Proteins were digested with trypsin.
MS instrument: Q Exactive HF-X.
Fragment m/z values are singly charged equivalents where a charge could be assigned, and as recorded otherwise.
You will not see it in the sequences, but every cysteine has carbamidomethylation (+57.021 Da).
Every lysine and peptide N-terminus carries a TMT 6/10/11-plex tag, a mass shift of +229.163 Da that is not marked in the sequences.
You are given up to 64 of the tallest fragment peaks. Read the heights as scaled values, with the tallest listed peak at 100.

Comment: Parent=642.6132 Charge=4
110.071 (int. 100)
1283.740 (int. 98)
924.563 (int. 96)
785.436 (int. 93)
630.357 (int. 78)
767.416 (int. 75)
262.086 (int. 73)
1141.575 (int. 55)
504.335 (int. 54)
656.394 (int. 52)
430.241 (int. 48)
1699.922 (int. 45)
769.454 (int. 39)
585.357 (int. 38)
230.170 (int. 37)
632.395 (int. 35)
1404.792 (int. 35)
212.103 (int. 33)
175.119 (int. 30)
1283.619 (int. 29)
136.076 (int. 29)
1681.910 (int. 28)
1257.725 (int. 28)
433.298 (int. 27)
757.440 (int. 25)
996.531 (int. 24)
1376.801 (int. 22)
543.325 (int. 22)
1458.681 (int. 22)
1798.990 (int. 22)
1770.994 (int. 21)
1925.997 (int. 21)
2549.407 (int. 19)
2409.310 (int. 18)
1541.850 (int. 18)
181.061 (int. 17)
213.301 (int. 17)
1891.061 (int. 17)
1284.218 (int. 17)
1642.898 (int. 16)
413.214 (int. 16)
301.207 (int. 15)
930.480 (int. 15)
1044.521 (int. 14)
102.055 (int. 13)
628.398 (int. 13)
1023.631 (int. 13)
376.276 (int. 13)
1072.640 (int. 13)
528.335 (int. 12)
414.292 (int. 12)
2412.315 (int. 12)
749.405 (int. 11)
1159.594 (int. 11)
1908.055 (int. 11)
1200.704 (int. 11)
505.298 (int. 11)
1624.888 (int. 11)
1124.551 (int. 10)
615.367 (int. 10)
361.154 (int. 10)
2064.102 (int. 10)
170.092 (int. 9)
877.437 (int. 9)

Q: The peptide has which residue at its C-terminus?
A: That is lysine (K).

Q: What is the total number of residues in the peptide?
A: Length: 18 residues.

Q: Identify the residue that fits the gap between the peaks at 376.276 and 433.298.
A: Gap of 57.022 observed, consistent with residue mass 57.021 for glycine (G).

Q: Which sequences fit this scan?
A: EADKAVQGFHTGVHQAGK
Confidence: 98%

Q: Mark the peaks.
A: 376.28 y1 +K, 433.30 y2 +G, 504.34 y3 +A, 632.40 y4 +Q, 769.45 y5 +H, 1072.64 b6, 1200.70 b7 +Q, 1257.73 b8 +G, 1404.79 b9 +F, 1541.85 b10 +H, 1642.90 b11 +T, 1699.92 b12 +G, 1798.99 b13 +V, 2064.10 b15 +HQ, 615.37 y4-NH3, 1624.89 b11-H2O, 1681.91 b12-H2O, 1376.80 a9, 1770.99 a13, 1284.22 precursor²⁺, 102.06 imm E, 110.07 imm H, 230.17 whole tag